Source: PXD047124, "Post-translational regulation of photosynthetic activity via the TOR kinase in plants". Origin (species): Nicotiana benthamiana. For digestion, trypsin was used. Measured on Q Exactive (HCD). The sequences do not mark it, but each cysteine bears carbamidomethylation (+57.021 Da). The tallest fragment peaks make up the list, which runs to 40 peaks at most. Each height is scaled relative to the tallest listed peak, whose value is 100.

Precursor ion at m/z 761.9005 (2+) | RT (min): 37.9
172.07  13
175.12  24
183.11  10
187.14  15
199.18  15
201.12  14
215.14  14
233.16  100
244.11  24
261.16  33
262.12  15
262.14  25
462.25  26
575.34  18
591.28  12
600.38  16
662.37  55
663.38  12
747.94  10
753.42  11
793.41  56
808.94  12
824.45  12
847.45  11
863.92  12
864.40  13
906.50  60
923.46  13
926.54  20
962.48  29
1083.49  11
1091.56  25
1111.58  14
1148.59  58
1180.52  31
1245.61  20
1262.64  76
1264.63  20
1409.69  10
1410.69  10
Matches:
1. IFNGGQLMSLSLDK: 99%
Calculated mass: 1521.7861 Da
Mass error: +0.2 ppm
Matched intensity: 56%
Bonds covered: 8 of 13
Peaks accounted for: 172.07 (NG internal) | 183.11 (SL-18 internal) | 201.12 (SL internal) | 233.16 (a2) | 261.16 (b2) | 262.12 (FN internal) | 262.14 (y2) | 462.25 (y4) | 575.34 (y5) | 662.37 (y6) | 793.41 (y7) | 906.50 (y8) | 1245.61 (y12-17) | 1262.64 (y12) | 1409.69 (y13) | 1410.69 (y13 iso1)